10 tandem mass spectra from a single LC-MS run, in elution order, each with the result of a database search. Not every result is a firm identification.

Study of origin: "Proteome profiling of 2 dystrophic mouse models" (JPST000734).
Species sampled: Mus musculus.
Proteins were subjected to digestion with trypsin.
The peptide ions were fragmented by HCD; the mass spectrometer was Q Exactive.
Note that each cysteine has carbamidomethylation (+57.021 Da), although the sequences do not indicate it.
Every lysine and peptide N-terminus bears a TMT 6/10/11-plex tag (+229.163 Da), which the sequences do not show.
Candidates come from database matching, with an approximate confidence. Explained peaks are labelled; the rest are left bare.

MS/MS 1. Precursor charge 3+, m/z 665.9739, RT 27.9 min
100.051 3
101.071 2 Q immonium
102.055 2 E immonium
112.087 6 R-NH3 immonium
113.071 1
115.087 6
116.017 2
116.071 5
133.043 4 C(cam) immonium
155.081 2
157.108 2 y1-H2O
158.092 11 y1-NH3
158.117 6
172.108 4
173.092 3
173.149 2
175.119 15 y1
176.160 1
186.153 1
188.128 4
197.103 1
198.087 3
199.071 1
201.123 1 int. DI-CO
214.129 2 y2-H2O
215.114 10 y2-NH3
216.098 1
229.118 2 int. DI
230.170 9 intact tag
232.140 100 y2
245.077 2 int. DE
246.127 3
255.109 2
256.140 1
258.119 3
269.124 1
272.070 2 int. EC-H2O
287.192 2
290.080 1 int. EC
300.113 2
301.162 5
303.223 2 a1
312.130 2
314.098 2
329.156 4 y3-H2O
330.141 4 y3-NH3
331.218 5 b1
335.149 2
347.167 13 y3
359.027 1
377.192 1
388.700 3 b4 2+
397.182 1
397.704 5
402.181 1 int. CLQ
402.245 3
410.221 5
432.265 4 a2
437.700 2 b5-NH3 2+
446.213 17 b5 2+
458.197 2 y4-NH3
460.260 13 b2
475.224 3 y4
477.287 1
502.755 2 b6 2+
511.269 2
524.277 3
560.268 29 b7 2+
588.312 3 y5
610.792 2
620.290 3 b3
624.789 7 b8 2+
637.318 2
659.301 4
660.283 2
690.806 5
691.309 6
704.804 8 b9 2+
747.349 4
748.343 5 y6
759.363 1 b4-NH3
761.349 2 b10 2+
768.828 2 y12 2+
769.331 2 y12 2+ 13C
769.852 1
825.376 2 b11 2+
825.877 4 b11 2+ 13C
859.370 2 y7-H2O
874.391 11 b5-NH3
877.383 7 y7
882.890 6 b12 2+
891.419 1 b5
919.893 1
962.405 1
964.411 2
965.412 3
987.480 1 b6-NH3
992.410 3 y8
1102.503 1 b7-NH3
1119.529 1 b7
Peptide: TECRDIDECLQN[Deamidated]GR (prob. 99%)
Calculated mass: 1994.8989 Da | Intensity explained: 73% | Bonds covered: 13 of 13 | Species: Mus musculus

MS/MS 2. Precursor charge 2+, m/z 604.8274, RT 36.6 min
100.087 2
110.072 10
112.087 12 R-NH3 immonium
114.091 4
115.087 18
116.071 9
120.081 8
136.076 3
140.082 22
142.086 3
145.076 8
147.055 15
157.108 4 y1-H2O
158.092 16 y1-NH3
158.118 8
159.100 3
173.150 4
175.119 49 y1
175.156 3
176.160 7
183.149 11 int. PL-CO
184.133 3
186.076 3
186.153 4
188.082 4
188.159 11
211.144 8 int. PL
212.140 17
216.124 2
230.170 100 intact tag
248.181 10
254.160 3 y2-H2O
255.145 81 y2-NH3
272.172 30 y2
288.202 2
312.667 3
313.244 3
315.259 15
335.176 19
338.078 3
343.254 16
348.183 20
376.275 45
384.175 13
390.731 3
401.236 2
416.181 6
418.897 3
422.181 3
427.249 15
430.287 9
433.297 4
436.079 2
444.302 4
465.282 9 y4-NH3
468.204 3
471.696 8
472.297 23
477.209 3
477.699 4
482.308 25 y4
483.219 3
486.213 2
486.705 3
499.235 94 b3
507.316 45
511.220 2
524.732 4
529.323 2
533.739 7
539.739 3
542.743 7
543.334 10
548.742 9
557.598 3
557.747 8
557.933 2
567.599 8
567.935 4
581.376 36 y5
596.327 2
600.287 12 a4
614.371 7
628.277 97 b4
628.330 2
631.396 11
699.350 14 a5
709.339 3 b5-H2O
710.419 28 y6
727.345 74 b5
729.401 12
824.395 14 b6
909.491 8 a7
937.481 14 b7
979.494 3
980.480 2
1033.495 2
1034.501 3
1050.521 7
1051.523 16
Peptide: DGD[Dehydrated]EVPLPR (prob. 45%) or D[Dehydrated]GDEVPLPR (prob. 45%)
Species: Mus musculus

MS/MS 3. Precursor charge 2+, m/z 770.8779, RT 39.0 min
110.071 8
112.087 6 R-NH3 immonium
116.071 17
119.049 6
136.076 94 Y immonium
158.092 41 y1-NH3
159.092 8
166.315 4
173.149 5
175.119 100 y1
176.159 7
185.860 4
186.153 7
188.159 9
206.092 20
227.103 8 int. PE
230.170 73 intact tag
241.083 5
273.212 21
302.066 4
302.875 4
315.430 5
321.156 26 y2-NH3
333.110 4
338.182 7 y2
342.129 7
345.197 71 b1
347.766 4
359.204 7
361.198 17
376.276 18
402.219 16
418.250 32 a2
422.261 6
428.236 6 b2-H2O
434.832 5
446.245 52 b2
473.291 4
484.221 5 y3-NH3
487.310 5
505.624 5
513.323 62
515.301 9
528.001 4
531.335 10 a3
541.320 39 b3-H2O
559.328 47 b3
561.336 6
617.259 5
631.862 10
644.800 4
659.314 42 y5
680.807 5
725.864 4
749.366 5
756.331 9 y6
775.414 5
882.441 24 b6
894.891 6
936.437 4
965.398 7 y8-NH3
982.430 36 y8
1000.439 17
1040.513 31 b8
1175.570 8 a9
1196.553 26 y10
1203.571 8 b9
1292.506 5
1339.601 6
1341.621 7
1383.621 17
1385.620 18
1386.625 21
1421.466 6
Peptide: DTLPED[Dehydrated]TGYYR (prob. 85%)
Calculated mass: 1539.7408 Da | Intensity explained: 64% | Bonds covered: 8 of 10 | Species: Mus musculus

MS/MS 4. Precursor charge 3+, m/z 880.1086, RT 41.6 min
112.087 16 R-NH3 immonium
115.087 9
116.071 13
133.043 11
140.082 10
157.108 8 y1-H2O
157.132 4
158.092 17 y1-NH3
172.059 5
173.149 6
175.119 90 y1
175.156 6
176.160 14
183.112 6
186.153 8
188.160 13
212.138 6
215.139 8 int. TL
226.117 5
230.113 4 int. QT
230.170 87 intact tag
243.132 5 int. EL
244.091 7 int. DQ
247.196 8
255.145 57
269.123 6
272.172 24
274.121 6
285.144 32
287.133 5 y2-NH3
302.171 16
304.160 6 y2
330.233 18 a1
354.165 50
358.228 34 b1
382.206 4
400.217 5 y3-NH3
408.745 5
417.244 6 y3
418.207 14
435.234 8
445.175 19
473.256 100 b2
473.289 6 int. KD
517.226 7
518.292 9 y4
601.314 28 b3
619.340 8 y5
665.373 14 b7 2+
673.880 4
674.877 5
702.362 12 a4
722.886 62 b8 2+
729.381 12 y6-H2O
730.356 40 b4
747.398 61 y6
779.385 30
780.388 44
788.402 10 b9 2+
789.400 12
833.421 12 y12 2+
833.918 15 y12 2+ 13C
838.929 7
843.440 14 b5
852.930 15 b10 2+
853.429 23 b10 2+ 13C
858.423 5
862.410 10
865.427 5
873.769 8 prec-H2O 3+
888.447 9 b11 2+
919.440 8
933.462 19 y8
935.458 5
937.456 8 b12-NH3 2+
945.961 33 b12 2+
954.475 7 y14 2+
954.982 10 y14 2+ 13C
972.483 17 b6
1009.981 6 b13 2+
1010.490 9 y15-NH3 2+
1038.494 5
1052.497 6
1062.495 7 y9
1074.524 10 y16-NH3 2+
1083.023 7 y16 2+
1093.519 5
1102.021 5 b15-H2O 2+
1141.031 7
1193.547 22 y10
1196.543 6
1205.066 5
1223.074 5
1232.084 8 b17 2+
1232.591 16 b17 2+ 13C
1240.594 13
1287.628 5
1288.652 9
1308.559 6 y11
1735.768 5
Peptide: QDQELEKDMEADQTTLER via the M+1 peak (prob. 99%)
Calculated mass: 2636.3005 Da | Intensity explained: 63% | Bonds covered: 17 of 17 | Species: Mus musculus

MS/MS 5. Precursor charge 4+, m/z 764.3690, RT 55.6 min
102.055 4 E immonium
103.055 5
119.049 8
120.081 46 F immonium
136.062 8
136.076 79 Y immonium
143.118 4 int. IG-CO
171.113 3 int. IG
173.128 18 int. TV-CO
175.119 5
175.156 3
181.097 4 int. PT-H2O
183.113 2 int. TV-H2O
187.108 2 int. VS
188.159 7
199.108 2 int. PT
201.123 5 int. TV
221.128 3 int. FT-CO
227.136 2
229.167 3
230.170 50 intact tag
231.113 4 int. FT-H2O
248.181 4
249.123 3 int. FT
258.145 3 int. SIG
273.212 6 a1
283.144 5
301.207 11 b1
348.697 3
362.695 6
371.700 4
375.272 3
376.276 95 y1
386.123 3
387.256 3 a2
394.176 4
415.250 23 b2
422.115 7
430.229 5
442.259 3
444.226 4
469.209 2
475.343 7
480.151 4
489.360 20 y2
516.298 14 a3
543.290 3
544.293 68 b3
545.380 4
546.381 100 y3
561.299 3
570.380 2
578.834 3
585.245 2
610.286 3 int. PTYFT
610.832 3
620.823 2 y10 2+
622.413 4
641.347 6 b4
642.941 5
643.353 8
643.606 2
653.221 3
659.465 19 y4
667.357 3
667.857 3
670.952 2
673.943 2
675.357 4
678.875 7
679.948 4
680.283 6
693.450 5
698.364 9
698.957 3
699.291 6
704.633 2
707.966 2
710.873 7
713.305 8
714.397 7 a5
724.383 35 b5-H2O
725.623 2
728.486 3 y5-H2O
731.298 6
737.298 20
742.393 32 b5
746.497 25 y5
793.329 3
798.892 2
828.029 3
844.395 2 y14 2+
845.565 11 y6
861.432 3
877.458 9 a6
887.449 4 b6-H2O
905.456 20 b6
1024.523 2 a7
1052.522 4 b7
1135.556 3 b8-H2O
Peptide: ANEPTYFTVDCSEAGQGDVSIGIK + a potassium ion in place of a proton (+37.956 Da) (site open) (prob. 90%)
Species: Mus musculus

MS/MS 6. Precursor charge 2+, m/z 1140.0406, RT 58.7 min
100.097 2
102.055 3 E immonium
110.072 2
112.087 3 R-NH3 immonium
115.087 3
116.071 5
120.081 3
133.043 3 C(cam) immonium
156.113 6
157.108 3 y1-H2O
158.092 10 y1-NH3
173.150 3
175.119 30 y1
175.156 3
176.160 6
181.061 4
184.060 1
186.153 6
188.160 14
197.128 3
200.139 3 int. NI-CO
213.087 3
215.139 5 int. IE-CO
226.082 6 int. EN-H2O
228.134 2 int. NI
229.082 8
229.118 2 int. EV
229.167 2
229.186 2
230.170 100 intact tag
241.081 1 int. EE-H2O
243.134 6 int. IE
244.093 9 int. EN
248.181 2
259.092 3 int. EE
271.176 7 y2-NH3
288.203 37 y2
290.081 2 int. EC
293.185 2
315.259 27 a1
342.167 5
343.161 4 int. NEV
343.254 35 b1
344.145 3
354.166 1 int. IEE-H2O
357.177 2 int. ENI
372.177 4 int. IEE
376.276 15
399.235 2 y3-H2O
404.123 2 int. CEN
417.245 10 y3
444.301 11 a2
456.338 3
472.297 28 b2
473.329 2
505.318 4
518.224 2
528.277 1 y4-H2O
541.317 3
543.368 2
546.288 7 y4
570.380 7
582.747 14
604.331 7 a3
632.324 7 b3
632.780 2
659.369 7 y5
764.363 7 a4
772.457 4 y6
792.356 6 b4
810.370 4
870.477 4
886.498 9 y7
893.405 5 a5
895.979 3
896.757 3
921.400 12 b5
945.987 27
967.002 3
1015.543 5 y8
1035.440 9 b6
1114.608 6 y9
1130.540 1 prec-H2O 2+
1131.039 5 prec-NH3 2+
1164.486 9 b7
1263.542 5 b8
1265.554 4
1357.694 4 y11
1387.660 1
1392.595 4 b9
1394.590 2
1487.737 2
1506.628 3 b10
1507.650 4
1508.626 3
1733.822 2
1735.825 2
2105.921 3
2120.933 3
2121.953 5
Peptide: LECCENEVENIIEEIR via the M+1 peak (prob. 90%)
Calculated mass: 2277.0820 Da | Intensity explained: 69% | Bonds covered: 15 of 15 | Species: Mus musculus

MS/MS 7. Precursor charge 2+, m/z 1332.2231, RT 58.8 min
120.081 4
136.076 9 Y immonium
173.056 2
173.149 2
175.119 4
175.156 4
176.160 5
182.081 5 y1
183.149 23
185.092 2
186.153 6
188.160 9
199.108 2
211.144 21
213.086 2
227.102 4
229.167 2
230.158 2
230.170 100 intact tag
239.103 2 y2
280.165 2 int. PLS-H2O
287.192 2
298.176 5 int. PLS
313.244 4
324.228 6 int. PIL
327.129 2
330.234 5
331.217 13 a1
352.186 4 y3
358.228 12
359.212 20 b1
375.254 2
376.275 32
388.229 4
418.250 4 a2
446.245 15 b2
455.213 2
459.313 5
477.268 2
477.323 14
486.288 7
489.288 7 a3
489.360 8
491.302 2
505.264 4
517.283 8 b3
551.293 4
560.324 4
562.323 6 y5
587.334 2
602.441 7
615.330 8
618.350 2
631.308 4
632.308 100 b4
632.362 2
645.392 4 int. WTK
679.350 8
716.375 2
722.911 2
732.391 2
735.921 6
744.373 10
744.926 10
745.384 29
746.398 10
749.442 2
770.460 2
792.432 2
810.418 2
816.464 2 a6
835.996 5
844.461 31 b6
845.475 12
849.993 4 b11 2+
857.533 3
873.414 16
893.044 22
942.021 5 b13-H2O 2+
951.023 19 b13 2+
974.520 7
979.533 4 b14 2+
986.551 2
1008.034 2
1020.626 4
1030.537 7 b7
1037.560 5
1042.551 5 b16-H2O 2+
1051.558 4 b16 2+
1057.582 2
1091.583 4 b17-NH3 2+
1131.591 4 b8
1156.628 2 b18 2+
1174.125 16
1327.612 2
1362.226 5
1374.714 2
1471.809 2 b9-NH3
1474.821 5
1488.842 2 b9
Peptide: ESADLVWTKPLSDGGSPILGY (prob. 99%)
Calculated mass: 2662.4260 Da | Intensity explained: 48% | Bonds covered: 15 of 20 | Species: Mus musculus

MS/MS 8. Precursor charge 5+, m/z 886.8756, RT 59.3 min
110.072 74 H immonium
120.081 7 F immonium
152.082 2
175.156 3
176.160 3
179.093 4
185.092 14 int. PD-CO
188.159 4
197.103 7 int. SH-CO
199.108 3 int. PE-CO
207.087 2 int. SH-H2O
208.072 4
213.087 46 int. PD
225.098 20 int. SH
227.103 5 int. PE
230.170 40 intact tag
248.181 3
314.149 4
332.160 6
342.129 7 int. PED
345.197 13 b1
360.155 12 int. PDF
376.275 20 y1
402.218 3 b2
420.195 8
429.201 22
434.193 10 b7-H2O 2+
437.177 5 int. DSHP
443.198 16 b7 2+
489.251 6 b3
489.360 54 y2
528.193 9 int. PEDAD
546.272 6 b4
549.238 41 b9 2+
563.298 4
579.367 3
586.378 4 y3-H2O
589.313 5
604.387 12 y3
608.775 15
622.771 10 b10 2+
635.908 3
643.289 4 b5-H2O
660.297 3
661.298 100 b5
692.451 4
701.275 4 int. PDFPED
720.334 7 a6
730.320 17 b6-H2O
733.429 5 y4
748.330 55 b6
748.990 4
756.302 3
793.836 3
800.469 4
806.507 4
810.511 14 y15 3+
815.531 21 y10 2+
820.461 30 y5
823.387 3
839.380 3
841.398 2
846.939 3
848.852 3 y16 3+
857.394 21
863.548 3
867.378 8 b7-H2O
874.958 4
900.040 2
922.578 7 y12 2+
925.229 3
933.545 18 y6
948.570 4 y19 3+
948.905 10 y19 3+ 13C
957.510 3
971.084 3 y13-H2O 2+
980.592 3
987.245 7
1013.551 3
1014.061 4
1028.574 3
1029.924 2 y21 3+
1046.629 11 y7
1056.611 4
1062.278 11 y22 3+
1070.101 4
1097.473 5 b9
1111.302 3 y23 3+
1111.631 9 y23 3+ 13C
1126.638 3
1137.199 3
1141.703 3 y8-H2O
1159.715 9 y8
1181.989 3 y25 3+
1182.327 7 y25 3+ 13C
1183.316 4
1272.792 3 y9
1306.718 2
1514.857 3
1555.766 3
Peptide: DGSGDSHPDFPEDADIDLKDVDKILLISEDLK via the M+2 peak (prob. 99%)
Calculated mass: 4427.3407 Da | Intensity explained: 80% | Bonds covered: 24 of 31 | Species: Mus musculus

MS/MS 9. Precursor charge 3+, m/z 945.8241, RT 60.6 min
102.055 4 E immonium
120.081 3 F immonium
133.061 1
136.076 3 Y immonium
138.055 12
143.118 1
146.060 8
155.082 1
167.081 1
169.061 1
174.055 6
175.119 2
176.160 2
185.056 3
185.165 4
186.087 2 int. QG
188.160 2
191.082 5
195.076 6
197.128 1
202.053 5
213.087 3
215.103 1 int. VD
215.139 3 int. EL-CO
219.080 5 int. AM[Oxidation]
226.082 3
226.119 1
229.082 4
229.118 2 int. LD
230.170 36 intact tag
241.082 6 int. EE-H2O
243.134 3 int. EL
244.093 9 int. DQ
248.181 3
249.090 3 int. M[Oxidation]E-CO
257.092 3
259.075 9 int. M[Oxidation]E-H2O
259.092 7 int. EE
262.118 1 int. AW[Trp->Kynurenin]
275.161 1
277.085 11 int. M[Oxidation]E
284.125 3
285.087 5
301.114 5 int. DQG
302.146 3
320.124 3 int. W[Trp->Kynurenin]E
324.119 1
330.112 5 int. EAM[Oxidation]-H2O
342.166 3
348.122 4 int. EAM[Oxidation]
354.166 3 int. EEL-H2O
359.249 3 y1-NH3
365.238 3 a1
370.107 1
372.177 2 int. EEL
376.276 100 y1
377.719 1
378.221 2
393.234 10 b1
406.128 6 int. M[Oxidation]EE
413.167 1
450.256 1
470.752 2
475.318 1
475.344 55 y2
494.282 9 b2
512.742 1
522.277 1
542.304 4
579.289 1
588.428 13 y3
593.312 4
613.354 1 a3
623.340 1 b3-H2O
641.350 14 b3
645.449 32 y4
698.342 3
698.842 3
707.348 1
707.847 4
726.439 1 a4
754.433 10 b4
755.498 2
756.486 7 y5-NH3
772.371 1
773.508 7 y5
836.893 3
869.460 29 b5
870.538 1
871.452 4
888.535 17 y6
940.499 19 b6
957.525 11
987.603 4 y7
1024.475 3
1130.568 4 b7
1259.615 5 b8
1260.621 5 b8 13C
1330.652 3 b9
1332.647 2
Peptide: YTFLDAW[Trp->Kynurenin]EAM[Oxidation]EELVDQGLVK (prob. 90%)
Calculated mass: 2834.4454 Da | Intensity explained: 76% | Bonds covered: 16 of 19 | Species: Mus musculus

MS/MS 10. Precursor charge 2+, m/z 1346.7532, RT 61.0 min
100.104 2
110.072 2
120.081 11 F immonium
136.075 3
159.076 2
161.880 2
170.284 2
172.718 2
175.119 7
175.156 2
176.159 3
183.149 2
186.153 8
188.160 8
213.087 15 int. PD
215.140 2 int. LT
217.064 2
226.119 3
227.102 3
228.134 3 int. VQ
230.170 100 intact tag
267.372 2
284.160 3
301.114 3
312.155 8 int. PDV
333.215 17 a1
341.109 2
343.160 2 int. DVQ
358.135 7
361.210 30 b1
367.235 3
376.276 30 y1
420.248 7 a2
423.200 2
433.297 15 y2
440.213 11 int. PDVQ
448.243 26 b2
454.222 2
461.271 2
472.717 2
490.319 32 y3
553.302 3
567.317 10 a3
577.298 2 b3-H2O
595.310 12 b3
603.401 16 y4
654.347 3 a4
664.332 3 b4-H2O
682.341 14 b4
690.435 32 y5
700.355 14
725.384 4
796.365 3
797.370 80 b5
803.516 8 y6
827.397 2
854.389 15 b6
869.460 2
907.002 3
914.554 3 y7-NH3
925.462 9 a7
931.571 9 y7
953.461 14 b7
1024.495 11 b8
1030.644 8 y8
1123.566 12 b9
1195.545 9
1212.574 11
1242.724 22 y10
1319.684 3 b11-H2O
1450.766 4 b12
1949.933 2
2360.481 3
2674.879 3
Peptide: MSFSN[Deamidated]GVAVLTIPDVQISLGGK (prob. 99%)
Calculated mass: 2691.4923 Da | Intensity explained: 81% | Bonds covered: 18 of 21 | Species: Mus musculus